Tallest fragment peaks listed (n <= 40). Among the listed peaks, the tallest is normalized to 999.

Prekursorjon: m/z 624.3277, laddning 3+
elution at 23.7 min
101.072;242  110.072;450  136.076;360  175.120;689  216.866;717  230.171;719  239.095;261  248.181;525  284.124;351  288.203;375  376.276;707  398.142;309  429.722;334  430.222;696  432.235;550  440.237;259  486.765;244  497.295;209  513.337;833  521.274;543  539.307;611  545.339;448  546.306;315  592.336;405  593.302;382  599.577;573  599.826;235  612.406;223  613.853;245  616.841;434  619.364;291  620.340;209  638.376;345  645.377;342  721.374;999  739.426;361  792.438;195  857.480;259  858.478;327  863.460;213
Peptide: [TMT6plex]-FSQEPADQTVVAGHR [99%]
Modified residues: a TMT 6/10/11-plex tag on the N-terminus; Formula: C78[13C]4H128N23[15N]O26; Calculated monoisotopic mass: 1869.9536 Da; Cleavages seen: 7 of 14
Peak labels: imm Q 101.072 | imm H 110.072 | y1 175.120 | intact tag 230.171 | internal PAD 284.124 | y4 440.237 | y5 539.307 | b3 592.336 | y6 638.376 | b4 721.374 | y7 739.426

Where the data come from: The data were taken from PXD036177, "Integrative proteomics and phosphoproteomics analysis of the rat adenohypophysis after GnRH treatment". The biological source of the sample is Rattus norvegicus. The sample: material: adenohypophysis; multiplexed conditions: negative control and GnRH (gonadorelin) treated. Protein cleavage by trypsin. Recorded with HCD fragmentation (instrument: Q Exactive HF).